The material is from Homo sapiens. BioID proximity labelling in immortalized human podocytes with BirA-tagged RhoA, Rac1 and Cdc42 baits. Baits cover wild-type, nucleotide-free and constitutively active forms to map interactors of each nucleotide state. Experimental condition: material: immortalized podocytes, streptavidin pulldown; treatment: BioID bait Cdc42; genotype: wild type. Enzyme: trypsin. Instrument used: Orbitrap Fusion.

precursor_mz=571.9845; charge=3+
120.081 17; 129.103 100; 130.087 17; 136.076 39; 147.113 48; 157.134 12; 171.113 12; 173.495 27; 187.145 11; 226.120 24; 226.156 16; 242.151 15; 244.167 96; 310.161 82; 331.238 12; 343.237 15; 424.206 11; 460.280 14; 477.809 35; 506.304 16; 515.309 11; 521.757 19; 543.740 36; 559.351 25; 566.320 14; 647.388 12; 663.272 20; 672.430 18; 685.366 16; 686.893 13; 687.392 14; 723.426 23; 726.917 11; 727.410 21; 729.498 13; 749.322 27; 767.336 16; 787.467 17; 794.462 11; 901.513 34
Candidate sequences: {"[Formyl]-SKQEALKNDLVEALK": "75%", "S[Formyl]KQEALKNDLVEALK": "10%", "other": "15%"}
Localization is not certain.
Protein: F-actin-capping protein subunit beta (CAPZB, P47756); Organism: Homo sapiens; Precursor neutral mass: 1712.932 Da
Annotated peaks (first sequence): 129.10: y1-H2O | 130.09: y1-NH3 | 147.11: y1 | 226.12: b2-H2O | 331.24: y3 | 460.28: y4 | 506.30: y9-H2O^2 | 515.31: y9^2 | 521.76: b9^2 | 559.35: y5 | 566.32: parent-NH3^3 | 672.43: y6 | 685.37: b6 | 726.92: y13-H2O^2 | 727.41: y13-NH3^2 | 787.47: y7 | 901.51: y8